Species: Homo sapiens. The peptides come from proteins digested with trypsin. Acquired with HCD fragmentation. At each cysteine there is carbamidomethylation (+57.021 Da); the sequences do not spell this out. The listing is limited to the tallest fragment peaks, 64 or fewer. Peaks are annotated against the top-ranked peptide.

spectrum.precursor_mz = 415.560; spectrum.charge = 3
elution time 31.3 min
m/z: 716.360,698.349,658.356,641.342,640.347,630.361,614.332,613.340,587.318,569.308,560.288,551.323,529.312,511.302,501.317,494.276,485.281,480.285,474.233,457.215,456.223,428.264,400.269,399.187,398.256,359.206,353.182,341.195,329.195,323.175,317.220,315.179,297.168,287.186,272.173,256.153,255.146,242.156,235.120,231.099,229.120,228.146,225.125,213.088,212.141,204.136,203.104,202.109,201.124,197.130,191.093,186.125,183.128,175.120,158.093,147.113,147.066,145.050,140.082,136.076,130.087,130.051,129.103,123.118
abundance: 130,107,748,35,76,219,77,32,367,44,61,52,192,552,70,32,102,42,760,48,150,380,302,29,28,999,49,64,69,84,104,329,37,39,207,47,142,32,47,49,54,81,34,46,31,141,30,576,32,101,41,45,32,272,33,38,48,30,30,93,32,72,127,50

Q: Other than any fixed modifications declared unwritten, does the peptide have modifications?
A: No, there is none to report.

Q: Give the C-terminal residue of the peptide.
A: Residue: arginine (R).

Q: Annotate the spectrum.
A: y1 +R = 175.12; y2 +P = 272.17; y3 +S = 359.21; y4 +D = 474.23; y5 +L = 587.32; y6 +E = 716.36; b2 +RA = 228.15; b3 +S = 315.18; b3++ = 158.09; b4 +L = 428.26; b5 +T = 529.31; b6 +E = 658.36; y2-NH3 = 255.15; y3-H2O = 341.20; y4-H2O = 456.22; y5-H2O = 569.31; y6-H2O = 698.35; b3-H2O = 297.17; b5-H2O = 511.30; b5-H2O++ = 256.15; b6-H2O = 640.35; a3 = 287.19; a4 = 400.27; a5 = 501.32; a6 = 630.36; SL internal = 201.12; TE-CO internal = 203.10; TE-H2O internal = 213.09; LD internal = 229.12; TE internal = 231.10

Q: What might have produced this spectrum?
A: RASLTELDSPR (confident)

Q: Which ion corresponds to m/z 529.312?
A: You are looking at b5 at m/z 529.312, which corresponds to the first 5 residues (RASLT), charge 1+.

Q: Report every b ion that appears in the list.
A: b2, b3, b4, b5 and b6.

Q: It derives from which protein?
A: Cell cycle checkpoint protein RAD17 (RAD17, O75943), residues 408 to 418.

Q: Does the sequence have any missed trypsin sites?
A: 1, C-terminal to R1.